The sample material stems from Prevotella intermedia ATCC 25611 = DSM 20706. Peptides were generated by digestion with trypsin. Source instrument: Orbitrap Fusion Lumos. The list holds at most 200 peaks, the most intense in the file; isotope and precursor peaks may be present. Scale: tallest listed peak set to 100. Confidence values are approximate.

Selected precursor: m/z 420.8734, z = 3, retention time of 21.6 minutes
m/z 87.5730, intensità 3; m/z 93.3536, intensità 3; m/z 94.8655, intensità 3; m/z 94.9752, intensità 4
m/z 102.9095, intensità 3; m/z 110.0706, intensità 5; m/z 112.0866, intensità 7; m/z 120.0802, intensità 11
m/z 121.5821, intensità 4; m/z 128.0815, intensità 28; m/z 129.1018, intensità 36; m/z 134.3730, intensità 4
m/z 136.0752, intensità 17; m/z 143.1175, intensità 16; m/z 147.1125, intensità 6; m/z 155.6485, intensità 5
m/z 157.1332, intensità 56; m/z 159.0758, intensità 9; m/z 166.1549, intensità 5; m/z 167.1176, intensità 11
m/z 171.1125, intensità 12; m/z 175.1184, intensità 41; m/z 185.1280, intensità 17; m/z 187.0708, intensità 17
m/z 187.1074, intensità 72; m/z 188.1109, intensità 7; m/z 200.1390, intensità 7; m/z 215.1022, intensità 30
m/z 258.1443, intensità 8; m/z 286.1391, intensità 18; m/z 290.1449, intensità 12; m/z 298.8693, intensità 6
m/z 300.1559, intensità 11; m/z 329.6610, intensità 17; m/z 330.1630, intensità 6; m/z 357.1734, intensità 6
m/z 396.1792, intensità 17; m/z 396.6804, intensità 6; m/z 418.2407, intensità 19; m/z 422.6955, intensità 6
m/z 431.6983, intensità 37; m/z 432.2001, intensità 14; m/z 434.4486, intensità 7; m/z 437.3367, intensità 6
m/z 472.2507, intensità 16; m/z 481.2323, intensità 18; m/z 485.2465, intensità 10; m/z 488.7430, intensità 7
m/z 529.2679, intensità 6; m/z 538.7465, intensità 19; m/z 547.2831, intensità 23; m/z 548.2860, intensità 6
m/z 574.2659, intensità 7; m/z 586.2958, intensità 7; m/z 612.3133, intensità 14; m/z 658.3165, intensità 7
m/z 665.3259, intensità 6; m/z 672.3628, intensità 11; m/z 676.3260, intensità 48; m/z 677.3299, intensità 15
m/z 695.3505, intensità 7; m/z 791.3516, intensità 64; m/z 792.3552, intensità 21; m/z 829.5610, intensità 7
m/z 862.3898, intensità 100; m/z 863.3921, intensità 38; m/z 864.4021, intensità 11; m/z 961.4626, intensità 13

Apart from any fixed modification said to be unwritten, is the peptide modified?
None to report.

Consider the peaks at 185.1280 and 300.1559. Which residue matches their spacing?
The two peaks differ by 115.0279; this matches aspartate (D), residue mass 115.0269.

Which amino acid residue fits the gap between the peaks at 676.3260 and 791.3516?
Between the peaks lies a gap of 115.0256, matching aspartate (D), for which the residue mass is 115.0269.

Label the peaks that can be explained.
- 175.1184: y1
- 290.1449: y2
- 418.2407: y3
- 547.2831: y4
- 676.3260: y5
- 791.3516: y6
- 396.1792: y6++
- 862.3898: y7
- 431.6983: y7++
- 961.4626: y8
- 481.2323: y8++
- 538.7465: y9++
- 574.2659: y10++
- 185.1280: b2
- 300.1559: b3
- 529.2679: y4-H2O
- 658.3165: y5-H2O
- 329.6610: y5-H2O++
- 422.6955: y7-H2O++
- 167.1176: b2-H2O
- 157.1332: a2
- 143.1175: VA-CO internal
- 159.0758: AD-CO internal
- 171.1125: VA internal
- 187.0708: AD internal
- 187.1074: DV-CO internal
- 215.1022: DV internal
- 258.1443: EK internal
- 286.1391: ADV internal
- 112.0866: immonium R-NH3
- 188.1109: DV-CO internal M+1
- 330.1630: y5-H2O++ M+1
- 396.6804: y6++ M+1
- 432.2001: y7++ M+1
- 548.2860: y4 M+1
- 677.3299: y5 M+1
- 792.3552: y6 M+1
- 863.3921: y7 M+1
- 864.4021: y7 M+2

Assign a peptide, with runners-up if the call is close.
LADVADEEKDR, near certain

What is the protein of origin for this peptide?
Ferritin (CTI18_11170, A0A246ESF1), residues 105 to 115 (shared; other genes: 5).

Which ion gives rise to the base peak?
The signal at m/z 862.3898 corresponds to y7, namely the last 7 residues (ADEEKDR), charge 1+.

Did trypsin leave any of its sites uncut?
Missed cleavages: 1; C-terminal to K9.

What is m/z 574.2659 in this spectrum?
For m/z 574.2659, the assignment is y10++: the last 10 residues (ADVADEEKDR), charge 2+.